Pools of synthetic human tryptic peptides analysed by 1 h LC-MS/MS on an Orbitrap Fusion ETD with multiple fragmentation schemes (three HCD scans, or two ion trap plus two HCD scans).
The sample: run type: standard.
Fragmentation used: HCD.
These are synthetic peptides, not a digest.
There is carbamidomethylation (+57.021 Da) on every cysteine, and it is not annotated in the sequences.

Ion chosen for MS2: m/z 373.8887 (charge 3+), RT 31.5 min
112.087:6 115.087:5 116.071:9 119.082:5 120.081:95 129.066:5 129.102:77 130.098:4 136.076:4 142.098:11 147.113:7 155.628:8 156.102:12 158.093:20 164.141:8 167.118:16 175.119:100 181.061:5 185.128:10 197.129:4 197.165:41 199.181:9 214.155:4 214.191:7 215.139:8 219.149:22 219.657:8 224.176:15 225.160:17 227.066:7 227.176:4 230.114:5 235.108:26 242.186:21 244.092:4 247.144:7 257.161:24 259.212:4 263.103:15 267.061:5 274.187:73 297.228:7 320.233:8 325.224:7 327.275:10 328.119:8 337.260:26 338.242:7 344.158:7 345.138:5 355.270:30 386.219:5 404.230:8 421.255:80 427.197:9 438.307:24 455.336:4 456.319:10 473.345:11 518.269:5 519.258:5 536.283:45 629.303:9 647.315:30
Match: KLITQDFVR
Confidence: 0.99
Next best: none found
Modifications: none | Chemical formula: C51H86N14O14 | Mass error: -0.5 ppm | Matched intensity: 71% | Bond coverage: 7 of 8 | Precursor neutral mass: 1118.644 Da | Stretches of unproven order: K1-L2
What each peak is:
112.087 6 imm. R-17
115.087 5 none
116.071 9 none
119.082 5 none
120.081 95 imm. F
129.066 5 none
129.102 77 none
130.098 4 none
136.076 4 none
142.098 11 none
147.113 7 none
155.628 8 none
156.102 12 none
158.093 20 y1-17
164.141 8 none
167.118 16 none
175.119 100 y1
181.061 5 none
185.128 10 none
197.129 4 internal IT-18
197.165 41 none
199.181 9 internal LI-28
214.155 4 none
214.191 7 a2
215.139 8 internal IT
219.149 22 internal FV-28
219.657 8 b4-18^2
224.176 15 b2-18
225.160 17 b2-17
227.066 7 none
227.176 4 internal LI
230.114 5 internal TQ
235.108 26 internal DF-28
242.186 21 b2
244.092 4 internal QD
247.144 7 internal FV
257.161 24 y2-17
259.212 4 none
263.103 15 internal DF
267.061 5 none
274.187 73 y2
297.228 7 none
320.233 8 none
325.224 7 none
327.275 10 a3
328.119 8 none
337.260 26 b3-18
338.242 7 b3-17
344.158 7 none
345.138 5 internal TQD
355.270 30 b3
386.219 5 none
404.230 8 y3-17
421.255 80 y3
427.197 9 none
438.307 24 b4-18
455.336 4 none
456.319 10 b4
473.345 11 none
518.269 5 y4-18
519.258 5 y4-17
536.283 45 y4
629.303 9 none
647.315 30 y5-17